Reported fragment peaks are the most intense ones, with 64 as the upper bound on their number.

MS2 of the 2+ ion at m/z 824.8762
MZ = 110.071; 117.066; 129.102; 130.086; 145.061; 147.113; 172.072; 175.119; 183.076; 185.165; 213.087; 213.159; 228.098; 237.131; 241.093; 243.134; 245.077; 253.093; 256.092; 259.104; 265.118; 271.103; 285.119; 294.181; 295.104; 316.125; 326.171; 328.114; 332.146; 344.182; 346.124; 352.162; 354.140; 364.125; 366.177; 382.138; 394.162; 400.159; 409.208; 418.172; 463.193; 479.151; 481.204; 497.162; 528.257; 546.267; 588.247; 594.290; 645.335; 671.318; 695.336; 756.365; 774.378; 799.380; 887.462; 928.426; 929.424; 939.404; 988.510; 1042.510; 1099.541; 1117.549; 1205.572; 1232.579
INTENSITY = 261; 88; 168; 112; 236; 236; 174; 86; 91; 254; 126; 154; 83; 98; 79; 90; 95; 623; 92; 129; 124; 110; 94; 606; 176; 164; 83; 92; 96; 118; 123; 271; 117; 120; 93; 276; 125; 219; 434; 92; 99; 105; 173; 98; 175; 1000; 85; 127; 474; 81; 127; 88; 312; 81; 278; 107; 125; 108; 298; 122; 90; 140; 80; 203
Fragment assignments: 110.071 [H immonium]; 117.066 [a2]; 129.102 [y1-H2O]; 130.086 [y1-NH3]; 145.061 [b2]; 147.113 [y1]; 172.072 [internal-GN]; 241.093 [b3-H2O]; 243.134 [internal-LE]; 245.077 [internal-DE]; 253.093 [internal-HD]; 259.104 [b3]; 294.181 [y2]; 316.125 [b4]; 326.171 [internal-ETL-H2O]; 328.114 [internal-TDE-H2O]; 344.182 [internal-ETL]; 346.124 [internal-TDE]; 352.162 [internal-VHD]; 366.177 [internal-EVH]; 400.159 [internal-HDF]; 409.208 [y3]; 481.204 [internal-EVHD]; 528.257 [y4-H2O]; 546.267 [y4]; 645.335 [y5]; 756.365 [y6-H2O]; 774.378 [y6]; 887.462 [y7]; 988.510 [y8]; 1099.541 [y9-H2O]; 1117.549 [y9]; 1232.579 [y10]
Peptide call: SGNGTDETLEVHDFK
Confidence in the match: 99%
Other possibilities: none found
Modifications: none | Calculated monoisotopic mass: 1647.7376 Da | Mass error: +0.1 ppm | Matched intensity: 68%

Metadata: Recorded for this sample: run type: standard. The fragmentation method was HCD. Sample: chemically synthesised peptides.